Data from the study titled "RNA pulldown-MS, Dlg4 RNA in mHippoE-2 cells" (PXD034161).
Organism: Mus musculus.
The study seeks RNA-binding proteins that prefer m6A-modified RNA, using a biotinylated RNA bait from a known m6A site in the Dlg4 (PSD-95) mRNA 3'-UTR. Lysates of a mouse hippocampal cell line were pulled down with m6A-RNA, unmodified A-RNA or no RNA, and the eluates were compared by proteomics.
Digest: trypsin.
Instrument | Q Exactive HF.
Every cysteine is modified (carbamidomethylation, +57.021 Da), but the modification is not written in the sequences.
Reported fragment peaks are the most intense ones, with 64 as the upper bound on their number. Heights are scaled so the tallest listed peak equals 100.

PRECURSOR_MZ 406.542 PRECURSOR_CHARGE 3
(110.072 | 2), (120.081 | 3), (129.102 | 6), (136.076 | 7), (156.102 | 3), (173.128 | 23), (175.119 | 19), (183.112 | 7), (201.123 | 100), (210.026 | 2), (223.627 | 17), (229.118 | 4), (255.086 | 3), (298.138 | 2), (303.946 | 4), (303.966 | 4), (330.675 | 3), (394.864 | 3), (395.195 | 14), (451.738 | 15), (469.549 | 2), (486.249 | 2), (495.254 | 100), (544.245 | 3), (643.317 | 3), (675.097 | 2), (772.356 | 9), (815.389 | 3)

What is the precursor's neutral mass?
It is 1216.604 Da, since (m/z − 1.00728) × 3 gives that value.

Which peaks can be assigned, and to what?
* 175.119 = y1 +R
* 223.627 = y3++ +RD
* 330.675 = y5++ +VD
* 395.195 = y6++ +E
* 451.738 = y7++ +L
* 495.254 = y8++ +S
* 229.118 = b2 +DL
* 544.245 = y4-NH3
* 643.317 = y5-NH3
* 772.356 = y6-NH3
* 486.249 = y8-H2O++
* 298.138 = b3-H2O
* 201.123 = a2

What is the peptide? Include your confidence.
DLSLEVDRDR (0.99)